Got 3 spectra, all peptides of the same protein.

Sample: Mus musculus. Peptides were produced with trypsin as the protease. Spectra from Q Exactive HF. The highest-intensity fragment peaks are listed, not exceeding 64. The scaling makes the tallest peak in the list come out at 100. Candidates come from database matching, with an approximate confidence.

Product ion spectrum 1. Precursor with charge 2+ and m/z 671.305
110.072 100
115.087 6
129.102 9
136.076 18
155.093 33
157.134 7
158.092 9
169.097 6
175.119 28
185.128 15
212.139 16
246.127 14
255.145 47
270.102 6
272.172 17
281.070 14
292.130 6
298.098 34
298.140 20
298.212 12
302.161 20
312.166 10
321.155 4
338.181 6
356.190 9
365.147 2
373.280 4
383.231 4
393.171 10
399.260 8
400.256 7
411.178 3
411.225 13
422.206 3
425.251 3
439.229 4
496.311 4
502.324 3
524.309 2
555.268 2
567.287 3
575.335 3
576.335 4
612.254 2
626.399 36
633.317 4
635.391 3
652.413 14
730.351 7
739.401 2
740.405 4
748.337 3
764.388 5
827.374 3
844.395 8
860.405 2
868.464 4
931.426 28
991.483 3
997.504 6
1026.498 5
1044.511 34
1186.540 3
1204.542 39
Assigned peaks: Imm-H (110.072); Imm-Y (136.076); y1-NH3 (158.092); y1 (175.119); a2 (270.102); internal YQ (292.130); b2 (298.098); y2-NH3 (321.155); y2 (338.181); internal SNY (365.147); b3-H2O (393.171); b3 (411.178); y3-NH3 (422.206); y3 (439.229); y4 (567.287); b5 (612.254); y5 (730.351); y6-NH3 (827.374); y6 (844.395); y7 (931.426); y8-H2O (1026.498); y8 (1044.511); y9-H2O (1186.540); y9 (1204.542)
Top hit: HC(cam)LSNYQTYR (confidence 99%)

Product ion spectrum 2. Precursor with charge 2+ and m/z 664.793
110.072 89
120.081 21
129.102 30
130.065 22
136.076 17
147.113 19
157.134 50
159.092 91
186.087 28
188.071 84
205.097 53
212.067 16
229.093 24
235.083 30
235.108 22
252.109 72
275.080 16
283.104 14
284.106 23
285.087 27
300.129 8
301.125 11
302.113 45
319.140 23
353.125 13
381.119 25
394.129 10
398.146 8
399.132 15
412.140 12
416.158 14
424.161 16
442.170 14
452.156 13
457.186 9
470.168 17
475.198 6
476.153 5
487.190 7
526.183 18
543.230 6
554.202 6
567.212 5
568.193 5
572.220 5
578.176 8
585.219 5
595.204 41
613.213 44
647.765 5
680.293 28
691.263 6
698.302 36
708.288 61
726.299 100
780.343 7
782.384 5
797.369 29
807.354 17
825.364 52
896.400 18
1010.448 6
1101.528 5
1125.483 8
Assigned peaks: Imm-H (110.072); Imm-W (159.092); internal AN (186.087); y1 (205.097); internal NN (229.093); b2-NH3 (235.083); b2 (252.109); internal NC(cam) (275.080); internal ANN (300.129); y2-NH3 (302.113); y2 (319.140); b3-H2O (394.129); b3 (412.140); y3-NH3 (416.158); y4-NH3 (487.190); b5 (526.183); a6 (585.219); b6-H2O (595.204); b6 (613.213); a7 (698.302); b7-H2O (708.288); b7 (726.299); a8 (797.369); b8-H2O (807.354); b8 (825.364); b9 (896.400); b10 (1010.448)
Top hit: HNC(cam)GGSLVANNW (confidence 99%)

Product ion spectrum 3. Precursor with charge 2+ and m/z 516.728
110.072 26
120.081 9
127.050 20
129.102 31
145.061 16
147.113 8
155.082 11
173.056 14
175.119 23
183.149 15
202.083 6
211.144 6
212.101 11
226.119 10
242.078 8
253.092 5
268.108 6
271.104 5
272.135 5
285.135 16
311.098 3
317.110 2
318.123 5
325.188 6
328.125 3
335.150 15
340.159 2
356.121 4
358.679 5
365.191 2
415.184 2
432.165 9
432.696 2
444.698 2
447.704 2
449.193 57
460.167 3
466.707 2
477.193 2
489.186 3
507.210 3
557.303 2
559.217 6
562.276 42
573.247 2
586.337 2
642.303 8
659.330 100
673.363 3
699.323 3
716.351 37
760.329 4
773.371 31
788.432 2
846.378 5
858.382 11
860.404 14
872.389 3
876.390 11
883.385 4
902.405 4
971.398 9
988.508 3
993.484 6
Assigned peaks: a2 (145.061); internal GP (155.082); b2 (173.056); y1 (175.119); internal PL-CO (183.149); internal SGG (202.083); internal PL (211.144); internal GGP (212.101); b3-H2O (242.078); b4 (317.110); y2-NH3 (318.123); internal PLN (325.188); y2 (335.150); b5-H2O (356.121); y6++ (358.679); y3-NH3 (432.165); y3 (449.193); y4 (562.276); y5-NH3 (642.303); y5 (659.330); y6-NH3 (699.323); y6 (716.351); y7 (773.371); y8 (860.404)
Top hit: GDSGGPLNC(cam)R (confidence 99%)

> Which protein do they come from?
Chymotrypsin-like elastase family member 2A (Cela2a, P05208).

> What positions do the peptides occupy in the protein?
HNCGGSLVANNW (58-69), HCLSNYQTYR (75-84), GDSGGPLNCR (216-225).

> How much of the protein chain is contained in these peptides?
12% of the protein: 32 of 271 residues.